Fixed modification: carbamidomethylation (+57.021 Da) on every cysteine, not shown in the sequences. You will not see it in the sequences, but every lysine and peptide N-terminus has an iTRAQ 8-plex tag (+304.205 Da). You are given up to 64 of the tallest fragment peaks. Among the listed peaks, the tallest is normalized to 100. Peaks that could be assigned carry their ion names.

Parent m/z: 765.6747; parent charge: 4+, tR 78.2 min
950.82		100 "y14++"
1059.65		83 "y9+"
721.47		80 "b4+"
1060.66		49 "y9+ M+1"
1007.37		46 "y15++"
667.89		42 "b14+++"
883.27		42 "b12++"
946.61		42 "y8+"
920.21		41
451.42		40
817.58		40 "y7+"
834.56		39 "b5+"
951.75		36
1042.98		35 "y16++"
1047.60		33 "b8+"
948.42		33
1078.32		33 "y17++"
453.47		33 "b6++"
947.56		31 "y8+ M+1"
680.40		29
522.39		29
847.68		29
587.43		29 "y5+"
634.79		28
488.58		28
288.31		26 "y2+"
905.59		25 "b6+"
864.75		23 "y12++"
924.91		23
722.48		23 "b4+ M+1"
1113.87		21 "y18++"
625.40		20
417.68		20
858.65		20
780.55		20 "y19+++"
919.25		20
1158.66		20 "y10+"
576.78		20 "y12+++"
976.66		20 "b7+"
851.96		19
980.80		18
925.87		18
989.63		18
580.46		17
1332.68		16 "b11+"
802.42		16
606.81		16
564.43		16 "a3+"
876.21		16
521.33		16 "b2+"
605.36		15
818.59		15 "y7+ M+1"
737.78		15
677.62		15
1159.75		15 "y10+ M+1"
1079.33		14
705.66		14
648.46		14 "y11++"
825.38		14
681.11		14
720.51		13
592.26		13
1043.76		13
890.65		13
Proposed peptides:
  SEAELAAALGDKHVLETEVAELR	confident, 99%
Mass error: -2.1 ppm
Matched intensity: 60%
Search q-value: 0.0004
From protein: Lamin B2 (Lmnb2, D3ZLC1)
Protein positions: 155-177

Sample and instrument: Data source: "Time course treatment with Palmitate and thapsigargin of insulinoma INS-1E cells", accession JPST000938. The analysed material came from Rattus rattus. Sample conditions: material: INS-1E insulinoma cells; strain: INS-1E. The peptides result from digestion with trypsin. Measured on LTQ Orbitrap Velos (CID). MS2 resolution: low (0.5 m/z tolerance).